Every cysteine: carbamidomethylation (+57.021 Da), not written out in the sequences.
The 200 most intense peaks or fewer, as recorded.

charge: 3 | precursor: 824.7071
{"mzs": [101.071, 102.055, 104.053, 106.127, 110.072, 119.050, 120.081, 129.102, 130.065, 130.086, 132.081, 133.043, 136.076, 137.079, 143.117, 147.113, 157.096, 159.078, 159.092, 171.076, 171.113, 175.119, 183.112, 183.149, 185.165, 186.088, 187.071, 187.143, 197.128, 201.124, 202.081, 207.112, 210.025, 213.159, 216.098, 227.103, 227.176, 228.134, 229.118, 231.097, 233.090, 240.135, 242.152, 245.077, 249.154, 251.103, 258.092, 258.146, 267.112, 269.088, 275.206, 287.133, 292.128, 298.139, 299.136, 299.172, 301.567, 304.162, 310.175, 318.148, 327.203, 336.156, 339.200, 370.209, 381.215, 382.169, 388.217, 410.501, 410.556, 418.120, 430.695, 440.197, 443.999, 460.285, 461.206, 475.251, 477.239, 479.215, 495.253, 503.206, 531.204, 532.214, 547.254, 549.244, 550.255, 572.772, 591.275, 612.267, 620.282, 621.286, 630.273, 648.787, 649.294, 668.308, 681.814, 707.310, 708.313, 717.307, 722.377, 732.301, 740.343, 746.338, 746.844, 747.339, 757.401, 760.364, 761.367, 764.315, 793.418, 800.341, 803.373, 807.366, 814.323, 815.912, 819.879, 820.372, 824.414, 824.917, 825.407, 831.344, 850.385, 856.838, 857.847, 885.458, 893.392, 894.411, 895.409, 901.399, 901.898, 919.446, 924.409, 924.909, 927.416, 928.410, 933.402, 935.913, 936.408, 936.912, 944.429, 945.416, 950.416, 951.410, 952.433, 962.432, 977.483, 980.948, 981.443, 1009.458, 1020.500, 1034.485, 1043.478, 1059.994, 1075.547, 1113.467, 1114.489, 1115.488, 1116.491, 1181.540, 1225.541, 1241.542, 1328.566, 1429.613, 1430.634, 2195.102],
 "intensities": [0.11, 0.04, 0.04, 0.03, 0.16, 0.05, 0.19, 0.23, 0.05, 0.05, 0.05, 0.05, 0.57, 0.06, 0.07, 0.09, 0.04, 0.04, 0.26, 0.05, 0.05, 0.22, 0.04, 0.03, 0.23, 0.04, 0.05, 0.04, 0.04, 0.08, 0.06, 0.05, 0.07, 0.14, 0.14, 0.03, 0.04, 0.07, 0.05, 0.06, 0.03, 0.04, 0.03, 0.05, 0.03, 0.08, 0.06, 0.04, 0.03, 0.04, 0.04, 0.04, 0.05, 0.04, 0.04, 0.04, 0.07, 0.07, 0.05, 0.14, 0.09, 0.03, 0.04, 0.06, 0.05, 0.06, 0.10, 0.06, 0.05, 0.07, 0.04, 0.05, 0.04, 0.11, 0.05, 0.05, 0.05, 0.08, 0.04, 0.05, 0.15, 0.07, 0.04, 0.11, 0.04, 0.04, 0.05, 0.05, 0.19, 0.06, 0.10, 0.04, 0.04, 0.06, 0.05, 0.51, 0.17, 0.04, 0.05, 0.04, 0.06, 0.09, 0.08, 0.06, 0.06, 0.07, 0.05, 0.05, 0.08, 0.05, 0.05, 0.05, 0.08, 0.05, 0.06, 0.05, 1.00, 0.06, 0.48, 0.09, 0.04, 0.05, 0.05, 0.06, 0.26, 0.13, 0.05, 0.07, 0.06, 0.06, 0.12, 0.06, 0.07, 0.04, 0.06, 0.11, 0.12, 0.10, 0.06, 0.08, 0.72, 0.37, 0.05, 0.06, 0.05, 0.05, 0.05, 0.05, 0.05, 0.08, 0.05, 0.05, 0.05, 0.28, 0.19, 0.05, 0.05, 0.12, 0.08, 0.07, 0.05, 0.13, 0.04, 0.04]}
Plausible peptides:
  LVNSPCCIVTSQYGWSANMER (99%)
Calculated mass: 2471.1032 Da; Bond coverage: 16 of 20; Source protein: Histidine kinase/HSP90-like ATPase domain-containing protein (DPMN_094843, A0A9D4L5F0); Protein positions: 582-602; Precursor neutral mass: 2471.099 Da
Interpreted peaks:
- 101.071: imm. Q
- 102.055: imm. E
- 104.053: imm. M
- 133.043: imm. C(cam)
- 136.076: imm. Y
- 137.079: imm. Y isotope
- 159.092: imm. W
- 175.119: y1
- 183.112: int VT-H2O
- 185.165: a2
- 186.088: int AN
- 201.124: int VT
- 202.081: int NS
- 213.159: b2
- 216.098: int SQ
- 258.092: int PC
- 287.133: y2-NH3
- 292.128: int QY
- 299.136: int NSP
- 304.162: y2
- 310.175: b3-NH3
- 327.203: b3
- 418.120: int PCC
- 531.204: int PCCI
- 532.214: y4-NH3
- 549.244: y4
- 612.267: y10-H2O++
- 620.282: y5
- 621.286: y5 isotope
- 630.273: int PCCIV
- 707.310: y6
- 708.313: y6 isotope
- 814.323: b7-NH3
- 831.344: b7
- 893.392: y7
- 901.399: y15++
- 901.898: y15++ isotope
- 927.416: b8-NH3
- 933.402: y8-NH3
- 944.429: b8
- 950.416: y8
- 1113.467: y9
- 1241.542: y10
- 1328.566: y11
- 1429.613: y12

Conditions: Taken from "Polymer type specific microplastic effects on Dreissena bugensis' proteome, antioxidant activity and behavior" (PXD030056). Species of origin: Dreissena rostriformis bugensis. The sample: material: digestive gland. Digestion protease: trypsin. Instrument used: Q Exactive HF-X.